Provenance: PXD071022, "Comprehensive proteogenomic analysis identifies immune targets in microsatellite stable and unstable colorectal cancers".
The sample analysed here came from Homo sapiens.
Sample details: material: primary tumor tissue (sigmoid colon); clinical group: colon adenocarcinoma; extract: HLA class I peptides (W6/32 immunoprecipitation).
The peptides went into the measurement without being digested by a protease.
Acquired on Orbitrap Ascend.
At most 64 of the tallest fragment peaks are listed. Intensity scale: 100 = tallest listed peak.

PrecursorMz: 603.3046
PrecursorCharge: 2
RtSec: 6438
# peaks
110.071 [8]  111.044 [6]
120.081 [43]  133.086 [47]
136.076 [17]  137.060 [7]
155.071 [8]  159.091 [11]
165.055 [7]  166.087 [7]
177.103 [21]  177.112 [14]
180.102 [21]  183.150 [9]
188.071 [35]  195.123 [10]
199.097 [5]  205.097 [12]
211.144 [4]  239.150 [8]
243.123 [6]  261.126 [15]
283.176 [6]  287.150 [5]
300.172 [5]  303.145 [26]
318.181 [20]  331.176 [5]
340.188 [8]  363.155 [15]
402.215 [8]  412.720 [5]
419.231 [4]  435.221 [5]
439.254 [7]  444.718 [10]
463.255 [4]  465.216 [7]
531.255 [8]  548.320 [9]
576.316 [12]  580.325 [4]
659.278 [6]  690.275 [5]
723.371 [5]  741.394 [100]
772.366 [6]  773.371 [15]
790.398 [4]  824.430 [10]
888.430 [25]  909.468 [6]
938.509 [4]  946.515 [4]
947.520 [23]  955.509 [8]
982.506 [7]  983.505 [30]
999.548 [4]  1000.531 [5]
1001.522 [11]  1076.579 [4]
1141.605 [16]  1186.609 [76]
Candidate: GFIM[Oxidation]PIEVHF
Est. probability: 0.99
Mods: oxidation on M4
Theoretical neutral mass: 1204.5951 Da
Precursor mass error: -0.3 ppm
Explained intensity: 44%
Backbone bonds with an ion: 7 of 9
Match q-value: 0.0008
Protein: Protein ENL (MLLT1, Q03111)
Position in protein: 80-89
Species: Homo sapiens
Neutral mass: 1204.595 Da
Stretches of unproven order: G1-F2, P5-I6
Ion assignments: y(1) (166.087), y(2) (303.145), y(3) (402.215), y(4) (531.255), y(6) (741.394), y(7) (888.430), y(7)^2+ (444.718), y(8) (1001.522), b(2) (205.097), b(3) (318.181), b(4) (465.216), y(7)-CH4SO (824.430), y(7)-CH4SO^2+ (412.720), y(8)-H2O (983.505), b(3)-H2O (300.172), a(2) (177.103), internal PIE (340.188), internal PIEV (439.254), internal PIEVH (576.316), imm(H) (110.071), imm(F) (120.081)